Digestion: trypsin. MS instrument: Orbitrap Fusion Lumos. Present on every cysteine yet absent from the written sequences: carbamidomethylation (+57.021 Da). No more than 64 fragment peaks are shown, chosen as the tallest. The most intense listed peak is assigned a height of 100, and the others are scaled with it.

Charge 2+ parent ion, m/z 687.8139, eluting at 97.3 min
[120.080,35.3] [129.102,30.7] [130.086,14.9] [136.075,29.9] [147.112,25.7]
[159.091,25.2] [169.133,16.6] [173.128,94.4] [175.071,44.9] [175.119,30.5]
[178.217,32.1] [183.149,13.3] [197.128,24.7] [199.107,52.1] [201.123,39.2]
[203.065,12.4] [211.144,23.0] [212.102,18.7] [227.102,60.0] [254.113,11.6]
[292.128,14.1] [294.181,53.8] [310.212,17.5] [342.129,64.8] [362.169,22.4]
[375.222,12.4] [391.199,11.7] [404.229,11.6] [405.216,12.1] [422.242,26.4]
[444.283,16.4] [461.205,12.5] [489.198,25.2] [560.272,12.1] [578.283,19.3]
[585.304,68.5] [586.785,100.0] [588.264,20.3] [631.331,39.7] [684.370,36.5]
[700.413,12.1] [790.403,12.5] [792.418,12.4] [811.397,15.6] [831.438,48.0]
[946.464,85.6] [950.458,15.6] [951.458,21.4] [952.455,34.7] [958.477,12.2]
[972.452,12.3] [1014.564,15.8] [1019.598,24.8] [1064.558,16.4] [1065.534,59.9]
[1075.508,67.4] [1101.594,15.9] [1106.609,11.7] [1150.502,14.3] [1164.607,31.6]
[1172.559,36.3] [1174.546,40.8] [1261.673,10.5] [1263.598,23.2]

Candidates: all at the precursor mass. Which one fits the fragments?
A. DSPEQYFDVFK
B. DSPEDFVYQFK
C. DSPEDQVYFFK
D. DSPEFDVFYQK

B, sequence DSPEDFVYQFK.

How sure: almost certain
Marked peaks: Imm-F 120.08, y1-H2O 129.10, y1-NH3 130.09, Imm-Y 136.08, y1 147.11, a2 175.07, b2 203.07, y2 294.18, int. PED 342.13, int. DFV 362.17, int. VYQ 391.20, y3-H2O 404.23, y3-NH3 405.22, y3 422.24, int. PEDF 489.20, y4 585.30, y9(2+) 586.79, int. PEDFV 588.26, y5 684.37, y6 831.44, y7 946.46, y8 1075.51, y9 1172.56